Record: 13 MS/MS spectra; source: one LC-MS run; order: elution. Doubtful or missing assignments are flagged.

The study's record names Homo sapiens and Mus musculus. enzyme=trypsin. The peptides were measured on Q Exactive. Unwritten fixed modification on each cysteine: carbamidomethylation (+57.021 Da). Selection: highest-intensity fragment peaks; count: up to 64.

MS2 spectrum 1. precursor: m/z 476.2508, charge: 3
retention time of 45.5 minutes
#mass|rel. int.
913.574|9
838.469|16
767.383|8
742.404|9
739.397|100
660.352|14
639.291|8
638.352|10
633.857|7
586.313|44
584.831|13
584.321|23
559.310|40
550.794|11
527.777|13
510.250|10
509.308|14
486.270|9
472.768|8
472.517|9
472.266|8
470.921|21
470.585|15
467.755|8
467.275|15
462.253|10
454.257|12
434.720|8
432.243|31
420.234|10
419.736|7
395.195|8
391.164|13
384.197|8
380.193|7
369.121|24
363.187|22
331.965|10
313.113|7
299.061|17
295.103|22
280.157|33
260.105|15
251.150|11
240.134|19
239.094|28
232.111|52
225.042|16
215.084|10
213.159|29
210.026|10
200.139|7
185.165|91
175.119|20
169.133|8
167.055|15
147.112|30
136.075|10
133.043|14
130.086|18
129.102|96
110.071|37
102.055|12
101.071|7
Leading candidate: CVLHEKTPVSEK [99%]
Mods: only the fixed ones
Labelled peaks: 102.055 -> imm E | 110.071 -> imm H | 129.102 -> y1-H2O | 130.086 -> y1-NH3 | 133.043 -> a1 | 147.112 -> y1 | 232.111 -> a2 | 260.105 -> b2 | 280.157 -> y5^2 | 363.187 -> y3 | 380.193 -> internal LHE | 384.197 -> b6^2 | 434.720 -> b7^2 | 462.253 -> y4 | 510.250 -> b4 | 527.777 -> y9^2 | 559.310 -> y5 | 584.321 -> y10^2 | 633.857 -> y11^2 | 639.291 -> b5 | 660.352 -> y6 | 767.383 -> b6

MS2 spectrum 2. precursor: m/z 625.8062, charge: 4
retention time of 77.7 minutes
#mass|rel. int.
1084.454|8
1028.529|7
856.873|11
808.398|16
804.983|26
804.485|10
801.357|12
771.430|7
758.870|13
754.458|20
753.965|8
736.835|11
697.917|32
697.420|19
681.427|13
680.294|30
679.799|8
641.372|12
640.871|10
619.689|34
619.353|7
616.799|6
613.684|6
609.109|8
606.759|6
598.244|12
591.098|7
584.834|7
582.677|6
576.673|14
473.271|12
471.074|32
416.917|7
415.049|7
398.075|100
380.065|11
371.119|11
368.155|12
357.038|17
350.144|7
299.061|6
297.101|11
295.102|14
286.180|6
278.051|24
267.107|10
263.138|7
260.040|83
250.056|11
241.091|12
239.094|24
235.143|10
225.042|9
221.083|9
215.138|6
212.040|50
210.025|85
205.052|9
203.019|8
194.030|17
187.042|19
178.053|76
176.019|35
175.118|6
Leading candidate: KKDQVTAQEIFQDN[+0.9840]HEDGPTAK [80%]
Labelled peaks: 473.271 -> y5 | 598.244 -> y11-NH3^2 | 606.759 -> y11^2 | 680.294 -> y12^2 | 736.835 -> y13^2 | 771.430 -> b7 | 801.357 -> y14^2 | 856.873 -> y15-NH3^2 | 1028.529 -> b9 | 1084.454 -> y10

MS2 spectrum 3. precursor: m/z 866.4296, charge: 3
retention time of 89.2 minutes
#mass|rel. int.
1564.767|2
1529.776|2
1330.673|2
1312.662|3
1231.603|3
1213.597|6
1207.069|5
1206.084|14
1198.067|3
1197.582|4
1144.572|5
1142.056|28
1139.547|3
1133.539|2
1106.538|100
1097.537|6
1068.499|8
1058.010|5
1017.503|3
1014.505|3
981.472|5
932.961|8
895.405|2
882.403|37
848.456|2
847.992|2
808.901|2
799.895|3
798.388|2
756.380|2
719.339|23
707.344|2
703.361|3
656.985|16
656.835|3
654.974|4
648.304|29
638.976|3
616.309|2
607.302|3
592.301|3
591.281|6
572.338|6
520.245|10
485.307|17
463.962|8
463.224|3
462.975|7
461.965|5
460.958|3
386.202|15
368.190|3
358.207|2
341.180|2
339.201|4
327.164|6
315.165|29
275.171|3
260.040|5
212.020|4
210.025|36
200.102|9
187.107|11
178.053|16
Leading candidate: SVQAPSYGARPVSSAASVYAGAGGSGSR [99%]
Mods: none
Labelled peaks: 187.107 -> b2 | 200.102 -> internal QA | 315.165 -> b3 | 358.207 -> a4 | 368.190 -> b4-H2O | 386.202 -> b4 | 463.224 -> y5 | 520.245 -> y6 | 591.281 -> y7 | 648.304 -> y8 | 719.339 -> y9 | 756.380 -> b16-H2O^2 | 799.895 -> b17-H2O^2 | 808.901 -> b17^2 | 882.403 -> y10 | 932.961 -> y21^2 | 981.472 -> y11 | 1017.503 -> b10 | 1058.010 -> y23^2 | 1068.499 -> y12 | 1097.537 -> b11-NH3 | 1106.538 -> y24^2 | 1133.539 -> y25-NH3^2 | 1139.547 -> y13 | 1142.056 -> y25^2 | 1206.084 -> y26^2 | 1529.776 -> b16

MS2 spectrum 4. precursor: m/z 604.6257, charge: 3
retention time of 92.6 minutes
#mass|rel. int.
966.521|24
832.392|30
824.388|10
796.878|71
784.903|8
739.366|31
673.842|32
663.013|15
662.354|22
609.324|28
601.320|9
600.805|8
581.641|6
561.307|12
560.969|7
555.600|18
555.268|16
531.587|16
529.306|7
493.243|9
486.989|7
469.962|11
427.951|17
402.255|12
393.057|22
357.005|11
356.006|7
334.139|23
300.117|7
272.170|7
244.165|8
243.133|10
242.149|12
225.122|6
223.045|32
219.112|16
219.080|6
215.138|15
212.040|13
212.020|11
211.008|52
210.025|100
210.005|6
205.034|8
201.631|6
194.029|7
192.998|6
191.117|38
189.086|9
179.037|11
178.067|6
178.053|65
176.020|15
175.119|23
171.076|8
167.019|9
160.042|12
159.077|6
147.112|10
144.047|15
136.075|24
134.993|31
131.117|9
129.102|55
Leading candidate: FADMECKLGEIDRAR at M+1 [99%]
Mods: only the fixed ones
Labelled peaks: 175.119 -> y1 | 191.117 -> a2 | 201.631 -> y3^2 | 219.112 -> b2 | 334.139 -> b3 | 402.255 -> y3 | 493.243 -> y12^3 | 529.306 -> y9^2 | 531.587 -> y13^3 | 555.268 -> y14^3 | 555.600 -> y14^3 13C | 600.805 -> y10-NH3^2 | 609.324 -> y10^2 | 673.842 -> y11^2 | 739.366 -> y12^2 | 796.878 -> y13^2 | 832.392 -> y14^2

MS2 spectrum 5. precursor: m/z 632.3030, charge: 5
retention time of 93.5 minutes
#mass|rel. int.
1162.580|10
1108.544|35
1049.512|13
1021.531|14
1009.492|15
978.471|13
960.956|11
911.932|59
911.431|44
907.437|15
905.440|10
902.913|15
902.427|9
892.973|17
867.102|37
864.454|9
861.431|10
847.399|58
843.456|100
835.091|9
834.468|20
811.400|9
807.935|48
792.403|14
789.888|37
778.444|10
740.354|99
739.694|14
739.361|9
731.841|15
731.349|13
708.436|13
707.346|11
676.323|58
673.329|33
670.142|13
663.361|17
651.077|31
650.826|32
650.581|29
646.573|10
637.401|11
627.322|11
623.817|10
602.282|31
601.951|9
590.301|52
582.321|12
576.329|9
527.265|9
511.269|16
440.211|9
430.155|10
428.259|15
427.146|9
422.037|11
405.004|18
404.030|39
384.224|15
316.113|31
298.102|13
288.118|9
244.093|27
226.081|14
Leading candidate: none found

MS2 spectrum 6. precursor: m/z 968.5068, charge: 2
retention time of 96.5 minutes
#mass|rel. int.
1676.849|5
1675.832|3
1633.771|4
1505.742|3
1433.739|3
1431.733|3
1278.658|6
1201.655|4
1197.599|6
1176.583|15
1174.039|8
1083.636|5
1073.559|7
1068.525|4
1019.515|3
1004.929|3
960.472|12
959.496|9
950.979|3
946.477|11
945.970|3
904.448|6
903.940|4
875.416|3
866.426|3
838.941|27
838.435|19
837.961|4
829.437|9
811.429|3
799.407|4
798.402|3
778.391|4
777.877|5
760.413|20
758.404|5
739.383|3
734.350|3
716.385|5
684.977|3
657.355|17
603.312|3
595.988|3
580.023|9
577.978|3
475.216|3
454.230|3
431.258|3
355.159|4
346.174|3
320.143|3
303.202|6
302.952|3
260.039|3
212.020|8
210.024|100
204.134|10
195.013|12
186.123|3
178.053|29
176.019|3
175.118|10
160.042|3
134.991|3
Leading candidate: KMPFTEKIMATPEQVGK at M+1 [99%]
Mods: none
Labelled peaks: 186.123 -> y2-H2O | 204.134 -> y2 | 303.202 -> y3 | 346.174 -> internal PFT | 355.159 -> internal PEQ | 431.258 -> y4 | 454.230 -> internal PEQV | 475.216 -> internal PFTE | 603.312 -> internal PFTEK | 657.355 -> y6 | 716.385 -> y13^2 | 734.350 -> b6 | 758.404 -> y7 | 811.429 -> y8-H2O | 829.437 -> y8 | 838.435 -> y15^2 | 838.941 -> y15^2 13C | 959.496 -> prec-NH3^2 | 960.472 -> y9 | 1073.559 -> y10 | 1201.655 -> y11 | 1278.658 -> b11 | 1431.733 -> y13

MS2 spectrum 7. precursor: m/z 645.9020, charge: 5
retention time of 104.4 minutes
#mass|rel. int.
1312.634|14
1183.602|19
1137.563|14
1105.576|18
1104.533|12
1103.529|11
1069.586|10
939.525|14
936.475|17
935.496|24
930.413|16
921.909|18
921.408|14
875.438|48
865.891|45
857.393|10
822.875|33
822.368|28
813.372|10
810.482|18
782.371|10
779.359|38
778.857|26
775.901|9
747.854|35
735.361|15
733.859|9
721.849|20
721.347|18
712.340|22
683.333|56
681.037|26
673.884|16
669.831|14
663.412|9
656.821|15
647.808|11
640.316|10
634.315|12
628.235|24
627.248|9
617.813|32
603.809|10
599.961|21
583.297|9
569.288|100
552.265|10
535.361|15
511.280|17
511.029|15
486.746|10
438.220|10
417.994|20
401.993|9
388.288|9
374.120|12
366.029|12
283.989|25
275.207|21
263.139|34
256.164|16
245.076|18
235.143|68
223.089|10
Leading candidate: YVSGKRPDYAPMESSDEEDEEFQFIKK at M+1 [99%]
Mods: none
Labelled peaks: 235.143 -> a2 | 245.076 -> internal DE | 263.139 -> b2 | 275.207 -> y2 | 374.120 -> internal DEE | 388.288 -> y3 | 438.220 -> y10^3 | 535.361 -> y4 | 569.288 -> b10^2 | 583.297 -> y9-H2O^2 | 617.813 -> b11^2 | 647.808 -> y10-H2O^2 | 656.821 -> y10^2 | 663.412 -> y5 | 683.333 -> b12^2 | 712.340 -> y11-H2O^2 | 721.347 -> y11^2 | 721.849 -> y11^2 13C | 747.854 -> b13^2 | 778.857 -> y12^2 | 779.359 -> y12^2 13C | 782.371 -> b14-H2O^2 | 810.482 -> y6 | 813.372 -> y13-H2O^2 | 822.368 -> y13^2 | 822.875 -> y13^2 13C | 865.891 -> y14^2 | 921.408 -> y15-H2O^2 | 921.909 -> y15-NH3^2 | 930.413 -> y15^2 | 939.525 -> y7 | 1137.563 -> b10 | 1183.602 -> y9 | 1312.634 -> y10

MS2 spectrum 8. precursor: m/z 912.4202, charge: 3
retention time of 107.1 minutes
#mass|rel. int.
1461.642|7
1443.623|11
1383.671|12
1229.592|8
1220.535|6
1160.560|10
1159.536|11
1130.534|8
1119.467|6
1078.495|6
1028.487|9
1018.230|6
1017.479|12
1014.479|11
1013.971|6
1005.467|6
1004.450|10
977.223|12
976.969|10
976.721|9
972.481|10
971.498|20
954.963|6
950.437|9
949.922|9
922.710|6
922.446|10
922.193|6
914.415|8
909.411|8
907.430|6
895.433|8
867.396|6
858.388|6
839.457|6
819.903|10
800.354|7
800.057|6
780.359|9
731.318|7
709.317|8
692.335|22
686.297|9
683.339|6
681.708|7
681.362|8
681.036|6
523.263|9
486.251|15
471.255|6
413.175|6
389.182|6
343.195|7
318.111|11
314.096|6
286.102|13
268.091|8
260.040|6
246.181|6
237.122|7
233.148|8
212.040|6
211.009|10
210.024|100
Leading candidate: AMDVYQKALDLDSSCKEAADGYQR at M+1 [90%]
Mods: only the fixed ones
Labelled peaks: 318.111 -> b3 | 523.263 -> y4 | 686.297 -> y12^2 | 709.317 -> y6 | 780.359 -> y7 | 800.354 -> y14^2 | 907.430 -> b8 | 909.411 -> y8 | 914.415 -> y16^2 | 949.922 -> y17^2 | 1004.450 -> b18-H2O^2 | 1005.467 -> y18-NH3^2 | 1013.971 -> y18^2 | 1014.479 -> y18^2 13C | 1159.536 -> y20^2

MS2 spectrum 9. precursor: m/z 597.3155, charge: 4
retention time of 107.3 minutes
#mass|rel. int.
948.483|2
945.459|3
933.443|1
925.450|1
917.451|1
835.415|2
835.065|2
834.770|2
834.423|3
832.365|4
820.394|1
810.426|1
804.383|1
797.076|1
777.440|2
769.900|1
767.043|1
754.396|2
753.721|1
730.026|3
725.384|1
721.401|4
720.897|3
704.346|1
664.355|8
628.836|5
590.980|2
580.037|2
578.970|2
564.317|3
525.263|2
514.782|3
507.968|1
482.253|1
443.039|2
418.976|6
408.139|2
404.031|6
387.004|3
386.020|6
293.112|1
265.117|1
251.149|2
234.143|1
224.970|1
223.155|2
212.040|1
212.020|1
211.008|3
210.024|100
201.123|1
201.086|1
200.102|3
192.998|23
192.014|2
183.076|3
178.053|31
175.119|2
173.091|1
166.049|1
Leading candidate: TRTSQEELLAEVVQGQSRTPR at M+1 [90%]
Mods: none
Labelled peaks: 175.119 -> y1 | 514.782 -> y9^2 | 564.317 -> y10^2 | 628.836 -> y11^2 | 664.355 -> y12^2 | 720.897 -> y13^2 | 721.401 -> y13^2 13C | 777.440 -> y14^2 | 945.459 -> b8

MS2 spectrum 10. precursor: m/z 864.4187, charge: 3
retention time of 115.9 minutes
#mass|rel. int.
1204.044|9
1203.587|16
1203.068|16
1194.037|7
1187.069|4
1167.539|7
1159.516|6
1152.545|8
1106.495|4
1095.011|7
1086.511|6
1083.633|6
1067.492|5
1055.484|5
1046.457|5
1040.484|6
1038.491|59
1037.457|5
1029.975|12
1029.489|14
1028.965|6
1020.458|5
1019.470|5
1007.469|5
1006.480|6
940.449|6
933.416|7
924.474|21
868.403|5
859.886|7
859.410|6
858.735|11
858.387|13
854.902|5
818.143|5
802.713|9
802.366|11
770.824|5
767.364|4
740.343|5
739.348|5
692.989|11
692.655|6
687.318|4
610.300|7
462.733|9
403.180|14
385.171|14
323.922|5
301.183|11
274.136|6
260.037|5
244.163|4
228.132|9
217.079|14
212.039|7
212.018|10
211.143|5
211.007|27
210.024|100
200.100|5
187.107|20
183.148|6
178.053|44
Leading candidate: SVSELPIM[+15.9949]HQDWLN[+0.9840]GKEFKCR [90%]
Mods: oxidation on M8 and deamidation on N14
Labelled peaks: 187.107 -> b2 | 274.136 -> b3 | 385.171 -> b4-H2O | 403.180 -> b4 | 462.733 -> y7^2 | 610.300 -> y4 | 739.348 -> y5 | 858.735 -> prec-NH3^3 | 859.886 -> y13^2 | 924.474 -> y7 | 933.416 -> y14^2 | 1029.489 -> y16-H2O^2 | 1029.975 -> y16-NH3^2 | 1038.491 -> y16^2 | 1086.511 -> y17-NH3^2 | 1095.011 -> y17^2 | 1194.037 -> y19-H2O^2 | 1203.068 -> y19^2

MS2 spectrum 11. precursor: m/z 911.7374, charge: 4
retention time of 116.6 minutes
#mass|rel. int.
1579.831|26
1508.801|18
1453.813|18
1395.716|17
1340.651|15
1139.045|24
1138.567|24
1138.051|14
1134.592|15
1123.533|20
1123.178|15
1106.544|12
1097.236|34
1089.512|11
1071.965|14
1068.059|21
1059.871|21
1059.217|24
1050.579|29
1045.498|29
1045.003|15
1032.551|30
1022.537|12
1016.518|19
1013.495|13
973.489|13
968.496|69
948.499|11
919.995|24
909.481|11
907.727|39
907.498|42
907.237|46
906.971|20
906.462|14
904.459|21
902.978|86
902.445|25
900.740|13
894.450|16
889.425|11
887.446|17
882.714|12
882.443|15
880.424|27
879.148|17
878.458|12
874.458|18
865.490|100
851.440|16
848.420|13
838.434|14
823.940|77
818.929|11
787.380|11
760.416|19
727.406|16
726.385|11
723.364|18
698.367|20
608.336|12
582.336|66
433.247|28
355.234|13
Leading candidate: AAVLLEQERQQEIAKMGTPVPRPPQDMGQIGVR at M+1 [90%]
Mods: none
Labelled peaks: 355.234 -> b4 | 698.367 -> b12^2 | 760.416 -> y7 | 823.940 -> y15^2 | 874.458 -> y16^2 | 878.458 -> y24^3 | 894.450 -> y17-NH3^2 | 902.978 -> y17^2 | 906.971 -> prec-H2O^4 | 907.237 -> prec-NH3^4 | 919.995 -> b16^2 | 948.499 -> b17^2 | 968.496 -> y18^2 | 973.489 -> y26^3 | 1032.551 -> y19^2 | 1059.217 -> y28^3 | 1068.059 -> y20^2 | 1134.592 -> y30^3 | 1395.716 -> b12 | 1508.801 -> b13 | 1579.831 -> b14

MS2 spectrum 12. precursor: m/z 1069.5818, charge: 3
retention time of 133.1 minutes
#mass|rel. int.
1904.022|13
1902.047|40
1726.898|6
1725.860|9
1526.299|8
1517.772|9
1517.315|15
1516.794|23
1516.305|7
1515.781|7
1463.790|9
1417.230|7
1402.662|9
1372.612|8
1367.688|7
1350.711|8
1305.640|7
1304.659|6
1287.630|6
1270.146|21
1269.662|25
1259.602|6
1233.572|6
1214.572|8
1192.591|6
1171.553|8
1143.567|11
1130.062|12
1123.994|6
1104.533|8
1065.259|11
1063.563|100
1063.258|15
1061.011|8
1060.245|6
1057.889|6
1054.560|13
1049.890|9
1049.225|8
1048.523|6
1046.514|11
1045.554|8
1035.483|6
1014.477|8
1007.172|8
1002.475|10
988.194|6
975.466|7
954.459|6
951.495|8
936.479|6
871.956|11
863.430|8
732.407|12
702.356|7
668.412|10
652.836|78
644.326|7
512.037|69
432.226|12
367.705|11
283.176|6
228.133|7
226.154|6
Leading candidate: NIKVGRPSNIGQAQPIIDQLAEEARAFNR at M+1 [90%]
Mods: none
Labelled peaks: 228.133 -> b2 | 367.705 -> y6^2 | 432.226 -> y7^2 | 644.326 -> y11-NH3^2 | 652.836 -> y11^2 | 668.412 -> b6 | 732.407 -> b14^2 | 871.956 -> y15^2 | 975.466 -> y8-NH3 | 1046.514 -> y9-NH3 | 1063.563 -> prec-NH3^3 | 1269.662 -> y23^2 | 1287.630 -> y11-NH3 | 1304.659 -> y11 | 1367.688 -> y25-NH3^2 | 1402.662 -> y12-NH3 | 1417.230 -> y26-NH3^2 | 1463.790 -> b14 | 1516.305 -> b28^2 | 1725.860 -> y15-NH3 | 1902.047 -> b18

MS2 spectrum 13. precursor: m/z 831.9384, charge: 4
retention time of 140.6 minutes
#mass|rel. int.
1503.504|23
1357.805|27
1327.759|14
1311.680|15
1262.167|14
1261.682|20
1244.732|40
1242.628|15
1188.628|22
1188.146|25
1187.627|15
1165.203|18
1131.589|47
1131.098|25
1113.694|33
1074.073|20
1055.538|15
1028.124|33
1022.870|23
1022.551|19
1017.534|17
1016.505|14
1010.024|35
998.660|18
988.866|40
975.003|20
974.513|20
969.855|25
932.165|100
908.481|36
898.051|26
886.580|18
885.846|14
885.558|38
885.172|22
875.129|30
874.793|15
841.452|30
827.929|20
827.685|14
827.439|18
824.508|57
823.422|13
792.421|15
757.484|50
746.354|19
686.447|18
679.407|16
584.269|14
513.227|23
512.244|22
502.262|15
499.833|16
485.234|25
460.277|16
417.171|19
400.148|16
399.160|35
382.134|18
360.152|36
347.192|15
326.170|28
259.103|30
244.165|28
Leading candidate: SGNTGIATTFINKACDESVLMDLKALLLEAK at M+1 [95%]
Mods: only the fixed ones
Labelled peaks: 259.103 -> b3 | 347.192 -> y3 | 360.152 -> b4 | 399.160 -> b5-H2O | 400.148 -> b5-NH3 | 417.171 -> b5 | 460.277 -> y4 | 499.833 -> y9^2 | 512.244 -> b6-H2O | 513.227 -> b6-NH3 | 584.269 -> b7-NH3 | 679.407 -> y12^2 | 686.447 -> y6 | 757.484 -> y7 | 827.439 -> prec-NH3^4 | 827.685 -> prec-NH3^4 13C | 827.929 -> prec-NH3^4 13C2 | 874.793 -> y23^3 | 875.129 -> y23^3 13C | 908.481 -> y24^3 | 932.165 -> y25^3 | 969.855 -> y26^3 | 974.513 -> y17^2 | 988.866 -> y27^3 | 998.660 -> y9 | 1010.024 -> y18^2 | 1022.551 -> y28^3 | 1074.073 -> y19^2 | 1113.694 -> y10 | 1131.098 -> y20^2 | 1187.627 -> y21^2 | 1244.732 -> y11 | 1311.680 -> y23^2 | 1357.805 -> y12